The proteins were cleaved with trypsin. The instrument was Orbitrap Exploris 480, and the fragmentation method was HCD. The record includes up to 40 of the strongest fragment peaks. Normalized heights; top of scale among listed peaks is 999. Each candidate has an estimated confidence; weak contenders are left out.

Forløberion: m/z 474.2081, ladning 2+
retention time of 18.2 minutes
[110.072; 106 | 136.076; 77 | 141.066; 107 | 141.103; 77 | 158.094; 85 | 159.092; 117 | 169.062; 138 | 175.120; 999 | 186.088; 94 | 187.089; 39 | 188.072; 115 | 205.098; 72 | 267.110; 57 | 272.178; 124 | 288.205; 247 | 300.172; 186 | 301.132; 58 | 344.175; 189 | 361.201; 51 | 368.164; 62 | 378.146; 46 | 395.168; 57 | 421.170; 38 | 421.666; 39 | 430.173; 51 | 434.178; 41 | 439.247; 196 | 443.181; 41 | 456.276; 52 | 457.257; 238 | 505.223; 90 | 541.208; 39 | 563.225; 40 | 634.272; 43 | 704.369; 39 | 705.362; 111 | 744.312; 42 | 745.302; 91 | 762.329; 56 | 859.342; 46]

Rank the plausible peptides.
ANQEHYW
Estimated confidence: 99%

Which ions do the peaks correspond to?
169.062: b2-17
159.092: imm(W)
110.072: imm(H)
186.088: b2
745.302: y5-17
505.223: y3
158.094: a2
136.076: imm(Y)
205.098: y1
368.164: y2
395.168: internal-QEH
762.329: y5
430.173: y6-17^2
859.342: y6-17
634.272: y4
744.312: y5-18
563.225: b5-17
187.089: y1-18

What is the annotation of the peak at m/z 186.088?
The peak at m/z 186.088 comes from b2, that is, the first 2 residues (AN), charge 1+.

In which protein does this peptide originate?
NAD-dependent dehydratase (C3Y92_20260, A0A4P6HVQ3, Solidesulfovibrio carbinolicus), residues 331 to 337.

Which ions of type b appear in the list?
b2.

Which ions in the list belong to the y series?
y1, y2, y3, y4 and y5.